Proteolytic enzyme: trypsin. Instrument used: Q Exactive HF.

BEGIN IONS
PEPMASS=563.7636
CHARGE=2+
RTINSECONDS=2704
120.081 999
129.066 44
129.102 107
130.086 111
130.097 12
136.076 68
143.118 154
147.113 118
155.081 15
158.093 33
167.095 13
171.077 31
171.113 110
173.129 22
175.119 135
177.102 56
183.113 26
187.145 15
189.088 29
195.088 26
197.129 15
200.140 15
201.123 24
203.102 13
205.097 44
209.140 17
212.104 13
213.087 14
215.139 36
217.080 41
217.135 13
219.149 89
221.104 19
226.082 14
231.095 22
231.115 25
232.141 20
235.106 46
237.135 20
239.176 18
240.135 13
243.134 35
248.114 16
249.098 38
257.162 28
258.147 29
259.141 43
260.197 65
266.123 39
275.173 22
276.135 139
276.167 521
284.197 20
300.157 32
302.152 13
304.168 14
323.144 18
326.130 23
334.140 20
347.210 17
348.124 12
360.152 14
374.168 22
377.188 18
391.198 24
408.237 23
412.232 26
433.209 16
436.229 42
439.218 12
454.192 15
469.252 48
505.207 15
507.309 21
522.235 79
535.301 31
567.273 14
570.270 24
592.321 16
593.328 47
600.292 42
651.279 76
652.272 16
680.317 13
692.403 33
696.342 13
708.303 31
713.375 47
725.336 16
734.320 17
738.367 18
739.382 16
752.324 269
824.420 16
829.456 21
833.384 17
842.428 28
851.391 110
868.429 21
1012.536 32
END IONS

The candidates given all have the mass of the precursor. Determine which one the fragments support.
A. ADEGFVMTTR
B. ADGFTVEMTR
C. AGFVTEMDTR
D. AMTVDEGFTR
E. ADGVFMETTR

Selected: C, AGFVTEMDTR.

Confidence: 0.99
Fragment matches: [(175.119, "y1"), (276.167, "y2"), (391.198, "y3"), (522.235, "y4"), (651.279, "y5"), (752.324, "y6"), (851.391, "y7"), (129.066, "b2"), (276.135, "b3"), (158.093, "y1-NH3"), (259.141, "y2-NH3"), (374.168, "y3-NH3"), (505.207, "y4-NH3"), (734.320, "y6-H2O"), (833.384, "y7-H2O"), (173.129, "internal VT-CO"), (177.102, "internal GF-CO"), (183.113, "internal VT-H2O"), (189.088, "internal DT-CO"), (201.123, "internal VT"), (205.097, "internal GF"), (217.080, "internal DT"), (304.168, "internal GFV"), (348.124, "internal MDT"), (120.081, "imm. F")]